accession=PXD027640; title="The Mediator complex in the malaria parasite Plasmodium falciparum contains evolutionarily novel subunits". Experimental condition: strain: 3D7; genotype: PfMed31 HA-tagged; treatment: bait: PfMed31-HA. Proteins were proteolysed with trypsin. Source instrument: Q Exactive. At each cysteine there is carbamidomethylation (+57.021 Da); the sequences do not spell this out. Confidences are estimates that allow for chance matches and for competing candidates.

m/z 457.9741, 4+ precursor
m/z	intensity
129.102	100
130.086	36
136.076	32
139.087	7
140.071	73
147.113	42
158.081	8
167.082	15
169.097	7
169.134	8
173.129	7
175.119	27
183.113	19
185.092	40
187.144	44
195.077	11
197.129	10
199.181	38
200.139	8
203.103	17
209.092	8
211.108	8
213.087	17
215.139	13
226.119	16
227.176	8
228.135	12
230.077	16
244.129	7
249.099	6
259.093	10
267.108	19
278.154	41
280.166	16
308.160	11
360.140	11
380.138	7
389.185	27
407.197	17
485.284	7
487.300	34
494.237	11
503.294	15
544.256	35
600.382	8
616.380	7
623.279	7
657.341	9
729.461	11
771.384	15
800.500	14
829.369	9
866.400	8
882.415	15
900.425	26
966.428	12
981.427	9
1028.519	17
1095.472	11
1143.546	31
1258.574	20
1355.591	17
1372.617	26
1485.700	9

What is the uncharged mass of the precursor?
1827.867 Da. Working: subtract the proton mass 1.00728 from the m/z, then multiply by 4.

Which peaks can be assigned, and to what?
- 129.102: y1-H2O
- 130.086: y1-NH3
- 147.113: y1
- 203.103: a2
- 213.087: b2-H2O
- 278.154: y2
- 389.185: y3-H2O
- 407.197: y3
- 494.237: internal ENLH
- 544.256: y4
- 657.341: y5
- 771.384: y6
- 882.415: y7-H2O
- 900.425: y7
- 1028.519: y8
- 1143.546: y9
- 1258.574: y10
- 1355.591: y11-NH3
- 1372.617: y11
- 1485.700: y12

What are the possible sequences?
- ETLLNDDKENLHEMK	99%

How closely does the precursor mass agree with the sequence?
The calculated value is m/z 457.9741, and the resulting error is 0.0 ppm.

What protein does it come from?
Diacylglycerol kinase (PF3D7_1471400, Q8IKC5), residues 252 to 266.

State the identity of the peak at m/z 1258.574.
m/z 1258.574 is due to y10, that is, the last 10 residues (DDKENLHEMK), charge 1+.

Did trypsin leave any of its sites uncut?
Uncut after K8; total 1.